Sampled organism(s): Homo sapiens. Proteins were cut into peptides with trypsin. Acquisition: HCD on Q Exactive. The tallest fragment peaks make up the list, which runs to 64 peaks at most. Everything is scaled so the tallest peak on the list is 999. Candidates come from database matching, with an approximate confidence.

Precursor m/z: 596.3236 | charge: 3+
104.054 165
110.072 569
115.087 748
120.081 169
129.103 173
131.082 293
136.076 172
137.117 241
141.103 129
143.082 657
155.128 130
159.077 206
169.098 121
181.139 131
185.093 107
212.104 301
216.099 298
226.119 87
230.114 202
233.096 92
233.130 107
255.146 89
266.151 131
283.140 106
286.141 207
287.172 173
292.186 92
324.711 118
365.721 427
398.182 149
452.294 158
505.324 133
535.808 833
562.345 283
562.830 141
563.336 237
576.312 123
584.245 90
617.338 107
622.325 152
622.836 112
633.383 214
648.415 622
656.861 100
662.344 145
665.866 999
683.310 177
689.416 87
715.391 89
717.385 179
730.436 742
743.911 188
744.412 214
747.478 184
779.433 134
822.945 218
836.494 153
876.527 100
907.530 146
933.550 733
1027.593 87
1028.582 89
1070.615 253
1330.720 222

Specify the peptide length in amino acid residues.
Length: 18 residues.

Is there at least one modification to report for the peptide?
Yep: a heavy SILAC label on R18.

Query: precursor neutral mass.
It is 1785.949 Da, since (m/z − 1.00728) × 3 gives that value.

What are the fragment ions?
181.139 y(1) +R[Label:13C(6)]
452.294 y(4) +SLA
648.415 y(6) +PV
324.711 y(6)++
747.478 y(7) +V
876.527 y(8) +E
933.550 y(9) +G
1070.615 y(10) +H
535.808 y(10)++
617.338 y(11)++ +Y
1330.720 y(12) +P
665.866 y(12)++
743.911 y(14)++ +GV
779.433 y(15)++ +A
822.945 y(16)++ +S
143.082 b(2) +AA
230.114 b(3) +S
656.861 y(12)-H2O++
212.104 b(3)-H2O
283.140 b(4)-H2O
115.087 a(2)
131.082 int. AS-CO
159.077 int. AS
216.099 int. SAG
286.141 int. GEV
398.182 int. PYH
584.245 int. PYHGE
110.072 Imm-H
136.076 Imm-Y
744.412 y(14)++ iso1

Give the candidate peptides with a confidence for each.
  AASAGVPYHGEVPVSLAR[Label:13C(6)] [0.99]

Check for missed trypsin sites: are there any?
No site was missed.